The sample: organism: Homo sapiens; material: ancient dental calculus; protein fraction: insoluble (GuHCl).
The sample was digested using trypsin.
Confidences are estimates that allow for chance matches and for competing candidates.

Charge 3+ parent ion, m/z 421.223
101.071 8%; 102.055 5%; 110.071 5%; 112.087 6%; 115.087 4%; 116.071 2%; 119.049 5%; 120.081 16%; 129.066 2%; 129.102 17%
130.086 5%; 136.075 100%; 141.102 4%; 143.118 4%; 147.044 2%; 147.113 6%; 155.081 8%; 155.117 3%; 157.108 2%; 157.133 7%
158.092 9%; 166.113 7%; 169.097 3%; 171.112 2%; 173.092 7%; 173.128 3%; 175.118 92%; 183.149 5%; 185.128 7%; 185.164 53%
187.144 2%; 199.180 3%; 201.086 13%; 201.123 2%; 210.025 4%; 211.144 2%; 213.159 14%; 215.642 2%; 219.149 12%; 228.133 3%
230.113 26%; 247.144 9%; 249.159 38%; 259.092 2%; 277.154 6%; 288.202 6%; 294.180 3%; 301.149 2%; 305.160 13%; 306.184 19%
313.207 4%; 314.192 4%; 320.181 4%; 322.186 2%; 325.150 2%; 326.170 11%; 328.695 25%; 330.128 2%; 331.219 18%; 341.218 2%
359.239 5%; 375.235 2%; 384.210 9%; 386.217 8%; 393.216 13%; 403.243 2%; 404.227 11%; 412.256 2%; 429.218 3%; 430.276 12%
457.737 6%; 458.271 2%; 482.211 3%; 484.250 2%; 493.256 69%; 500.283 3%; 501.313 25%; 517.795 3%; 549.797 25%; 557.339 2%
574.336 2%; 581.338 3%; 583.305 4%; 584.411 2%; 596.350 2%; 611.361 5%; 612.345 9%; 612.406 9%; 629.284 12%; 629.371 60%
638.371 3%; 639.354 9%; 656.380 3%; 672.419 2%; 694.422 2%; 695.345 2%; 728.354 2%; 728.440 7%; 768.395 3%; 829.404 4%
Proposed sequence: YLAEEPIN[Deamidated]RR
Probability correct: 0.99
Mods: deamidation on N8; Formula: C55H88N16O18; Monoisotopic mass: 1260.6463 Da; Explained intensity: 51%; Bonds covered: 7 of 9
Fragment annotation: 175.118 -> y1, 331.219 -> y2, 166.113 -> y2²⁺, 656.380 -> y5, 328.695 -> y5²⁺, 393.216 -> y6²⁺, 457.737 -> y7²⁺, 493.256 -> y8²⁺, 549.797 -> y9²⁺, 277.154 -> b2, 157.108 -> y1-H2O, 158.092 -> y1-NH3, 313.207 -> y2-H2O, 314.192 -> y2-NH3, 429.218 -> y3-NH3, 639.354 -> y5-NH3, 320.181 -> y5-NH3²⁺, 768.395 -> y6-NH3, 384.210 -> y6-H2O²⁺, 484.250 -> y8-H2O²⁺, 249.159 -> a2, 157.133 -> internal-LA-CO, 173.092 -> internal-AE-CO, 183.149 -> internal-PI-CO, 185.128 -> internal-LA, 201.086 -> internal-AE, 211.144 -> internal-PI, 259.092 -> internal-EE, 326.170 -> internal-PIN[Deamidated], 330.128 -> internal-AEE, 102.055 -> immonium E, 112.087 -> immonium R-NH3, 136.075 -> immonium Y